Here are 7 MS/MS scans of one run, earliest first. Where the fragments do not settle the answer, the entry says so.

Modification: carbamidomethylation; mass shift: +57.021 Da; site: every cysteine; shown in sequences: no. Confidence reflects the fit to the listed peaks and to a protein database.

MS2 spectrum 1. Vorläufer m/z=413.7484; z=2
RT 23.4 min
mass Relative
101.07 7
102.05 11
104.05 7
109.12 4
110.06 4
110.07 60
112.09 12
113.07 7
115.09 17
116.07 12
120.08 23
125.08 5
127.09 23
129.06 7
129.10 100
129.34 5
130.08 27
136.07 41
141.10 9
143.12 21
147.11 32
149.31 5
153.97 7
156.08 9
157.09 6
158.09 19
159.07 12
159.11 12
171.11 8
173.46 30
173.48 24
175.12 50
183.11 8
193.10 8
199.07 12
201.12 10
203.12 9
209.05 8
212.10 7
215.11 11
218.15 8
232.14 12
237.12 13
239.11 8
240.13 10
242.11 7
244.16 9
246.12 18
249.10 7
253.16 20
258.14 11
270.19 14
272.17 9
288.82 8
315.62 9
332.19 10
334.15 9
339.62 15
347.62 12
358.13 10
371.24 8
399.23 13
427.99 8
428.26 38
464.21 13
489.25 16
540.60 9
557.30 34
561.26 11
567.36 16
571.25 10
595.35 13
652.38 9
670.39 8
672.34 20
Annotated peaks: no ion series assigned
Suggested sequence: unassigned
Measured neutral mass: 825.482 Da

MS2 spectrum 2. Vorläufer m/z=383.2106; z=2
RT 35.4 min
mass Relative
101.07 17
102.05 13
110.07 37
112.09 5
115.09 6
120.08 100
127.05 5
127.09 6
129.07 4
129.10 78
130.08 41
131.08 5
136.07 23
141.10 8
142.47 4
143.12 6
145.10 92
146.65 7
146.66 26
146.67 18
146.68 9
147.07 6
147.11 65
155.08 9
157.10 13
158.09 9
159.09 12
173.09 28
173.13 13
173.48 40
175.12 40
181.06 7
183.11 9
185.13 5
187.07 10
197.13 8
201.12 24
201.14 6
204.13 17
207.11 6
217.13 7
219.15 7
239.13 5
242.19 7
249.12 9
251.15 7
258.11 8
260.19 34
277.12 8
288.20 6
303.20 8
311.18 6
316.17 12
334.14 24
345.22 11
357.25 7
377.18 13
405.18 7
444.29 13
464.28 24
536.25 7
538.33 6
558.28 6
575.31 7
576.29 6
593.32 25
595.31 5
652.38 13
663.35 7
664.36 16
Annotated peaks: 102.05 = imm E, 120.08 = imm F, 129.10 = y1-18, 130.08 = y1-17, 145.10 = a2, 147.11 = y1, 155.08 = b2-18, 173.09 = b2, 242.19 = y2-18, 258.11 = internal AEG, 260.19 = y2, 334.14 = internal EGF, 405.18 = internal AEGF, 464.28 = y4, 575.31 = y5-18, 576.29 = y5-17, 593.32 = y5, 664.36 = y6
Suggested sequence: TAEGFIK
Estimated confidence: highly likely, 85%
Formula: C35H56N8O11
Measured neutral mass: 764.407 Da

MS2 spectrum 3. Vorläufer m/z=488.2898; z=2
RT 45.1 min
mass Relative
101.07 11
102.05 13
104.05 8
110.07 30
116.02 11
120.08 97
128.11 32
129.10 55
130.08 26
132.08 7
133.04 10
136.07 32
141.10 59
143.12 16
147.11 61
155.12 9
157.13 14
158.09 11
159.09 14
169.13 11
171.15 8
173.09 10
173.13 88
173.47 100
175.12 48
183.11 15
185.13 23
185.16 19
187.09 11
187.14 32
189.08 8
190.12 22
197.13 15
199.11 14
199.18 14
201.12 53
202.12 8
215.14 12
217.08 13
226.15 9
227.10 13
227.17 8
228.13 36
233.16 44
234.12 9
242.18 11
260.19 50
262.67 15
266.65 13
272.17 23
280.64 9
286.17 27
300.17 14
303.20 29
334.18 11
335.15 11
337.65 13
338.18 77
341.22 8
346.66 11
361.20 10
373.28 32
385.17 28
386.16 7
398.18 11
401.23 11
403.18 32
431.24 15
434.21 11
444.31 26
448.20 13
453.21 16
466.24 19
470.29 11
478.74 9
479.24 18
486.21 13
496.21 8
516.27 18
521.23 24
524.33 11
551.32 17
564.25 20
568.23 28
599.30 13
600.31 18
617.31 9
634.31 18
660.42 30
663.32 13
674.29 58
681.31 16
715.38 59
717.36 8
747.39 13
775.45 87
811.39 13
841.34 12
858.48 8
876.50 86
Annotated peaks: 129.10 = y1-18, 130.08 = y1-17, 147.11 = y1, 173.13 = a2, 183.11 = b2-18, 201.12 = b2, 202.12 = b2 iso1, 242.18 = y2-18, 260.19 = y2, 373.28 = y3, 385.17 = b4-18, 401.23 = internal SSII, 403.18 = b4, 660.42 = y6, 775.45 = y7, 858.48 = y8-18, 876.50 = y8
Suggested sequence: VTDSSIIIK
Estimated confidence: highly likely, 95%
Formula: C43H78N10O15
Measured neutral mass: 974.565 Da

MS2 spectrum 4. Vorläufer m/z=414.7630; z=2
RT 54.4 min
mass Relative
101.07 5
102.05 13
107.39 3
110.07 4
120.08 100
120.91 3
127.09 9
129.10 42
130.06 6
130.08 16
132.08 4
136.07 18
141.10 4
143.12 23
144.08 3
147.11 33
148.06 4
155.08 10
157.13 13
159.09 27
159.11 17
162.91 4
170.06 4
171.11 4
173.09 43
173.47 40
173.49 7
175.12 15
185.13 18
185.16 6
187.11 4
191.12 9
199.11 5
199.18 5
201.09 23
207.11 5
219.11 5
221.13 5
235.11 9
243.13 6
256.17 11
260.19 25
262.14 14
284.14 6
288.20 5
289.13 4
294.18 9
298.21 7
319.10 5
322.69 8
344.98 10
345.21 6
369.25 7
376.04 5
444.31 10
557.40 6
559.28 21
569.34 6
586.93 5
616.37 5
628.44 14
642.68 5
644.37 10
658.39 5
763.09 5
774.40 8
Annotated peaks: 102.05 = imm E, 129.10 = y1-18, 130.08 = y1-17, 147.11 = y1, 173.09 = a2, 201.09 = b2, 256.17 = internal ALA, 260.19 = y2, 298.21 = internal LAI, 369.25 = internal ALAI, 444.31 = y4, 557.40 = y5, 628.44 = y6
Suggested sequence: AEALAILK
Estimated confidence: highly likely, 85%
Formula: C38H69N9O11
Measured neutral mass: 827.511 Da

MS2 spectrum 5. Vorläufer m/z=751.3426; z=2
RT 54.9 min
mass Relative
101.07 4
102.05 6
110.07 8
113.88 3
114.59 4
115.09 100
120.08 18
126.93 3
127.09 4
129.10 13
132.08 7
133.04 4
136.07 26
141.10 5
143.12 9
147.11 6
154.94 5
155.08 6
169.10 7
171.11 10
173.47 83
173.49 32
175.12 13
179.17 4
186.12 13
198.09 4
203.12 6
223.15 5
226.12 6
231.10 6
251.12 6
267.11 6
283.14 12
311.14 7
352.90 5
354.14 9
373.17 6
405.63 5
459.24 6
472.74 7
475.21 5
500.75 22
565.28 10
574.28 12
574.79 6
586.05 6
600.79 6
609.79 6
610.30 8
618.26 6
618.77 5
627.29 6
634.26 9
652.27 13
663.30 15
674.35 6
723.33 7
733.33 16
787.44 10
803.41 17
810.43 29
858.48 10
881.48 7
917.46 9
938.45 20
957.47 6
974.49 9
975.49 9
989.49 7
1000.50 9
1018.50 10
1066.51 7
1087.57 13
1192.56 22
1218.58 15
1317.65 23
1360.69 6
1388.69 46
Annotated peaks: no ion series assigned
Suggested sequence: unassigned
Measured neutral mass: 1500.671 Da

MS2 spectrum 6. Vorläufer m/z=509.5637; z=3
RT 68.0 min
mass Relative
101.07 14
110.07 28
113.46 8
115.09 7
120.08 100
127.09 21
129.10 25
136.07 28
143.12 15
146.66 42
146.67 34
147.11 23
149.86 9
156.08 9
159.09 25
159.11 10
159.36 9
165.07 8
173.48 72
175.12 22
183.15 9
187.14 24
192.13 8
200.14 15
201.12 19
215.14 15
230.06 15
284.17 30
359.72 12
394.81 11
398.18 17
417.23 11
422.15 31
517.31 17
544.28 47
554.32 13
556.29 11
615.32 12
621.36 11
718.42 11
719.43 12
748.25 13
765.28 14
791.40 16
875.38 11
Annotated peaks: 110.07 = imm H, 120.08 = imm F, 129.10 = y1-18, 136.07 = imm Y, 147.11 = y1, 284.17 = y2, 398.18 = internal PYH, 422.15 = b3, 544.28 = y4, 615.32 = y5, 748.25 = b6-17, 765.28 = b6
Suggested sequence: CNFIDDFAPYHK
Estimated confidence: more likely than not, 80%
Measured neutral mass: 1525.669 Da

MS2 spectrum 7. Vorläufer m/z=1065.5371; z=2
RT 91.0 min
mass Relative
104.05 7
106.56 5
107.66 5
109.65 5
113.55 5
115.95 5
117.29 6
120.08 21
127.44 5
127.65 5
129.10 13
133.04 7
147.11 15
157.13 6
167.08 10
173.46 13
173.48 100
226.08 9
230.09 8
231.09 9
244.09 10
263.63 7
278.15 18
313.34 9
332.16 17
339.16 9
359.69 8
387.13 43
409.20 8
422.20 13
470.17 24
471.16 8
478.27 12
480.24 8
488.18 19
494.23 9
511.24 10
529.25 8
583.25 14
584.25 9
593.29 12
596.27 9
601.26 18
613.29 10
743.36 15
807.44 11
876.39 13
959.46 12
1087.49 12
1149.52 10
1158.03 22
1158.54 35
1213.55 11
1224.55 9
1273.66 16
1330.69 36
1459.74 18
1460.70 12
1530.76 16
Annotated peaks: 120.08 = imm F, 129.10 = y1-18, 147.11 = y1, 226.08 = b2-18, 244.09 = b2, 339.16 = b3-18, 480.24 = y4, 511.24 = b5-18, 807.44 = y7, 1273.66 = y11, 1330.69 = y12, 1459.74 = y13, 1530.76 = y14
Suggested sequence: ENLTAAAEGPLQQEVVDAFK
Estimated confidence: highly likely, 90%
Formula: C93H148N24O33
Measured neutral mass: 2129.060 Da

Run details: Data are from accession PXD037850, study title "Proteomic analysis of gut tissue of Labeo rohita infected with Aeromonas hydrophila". The sample was taken from Labeo rohita. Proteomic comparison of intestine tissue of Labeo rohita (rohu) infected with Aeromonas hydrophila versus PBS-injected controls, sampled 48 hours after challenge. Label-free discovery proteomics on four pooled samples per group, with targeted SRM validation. Sample details: material: intestine tissue; treatment: vehicle (PBS injection); time: 48 hours post infection. Protease used: trypsin. Acquisition details: instrument Orbitrap Fusion, fragmentation HCD.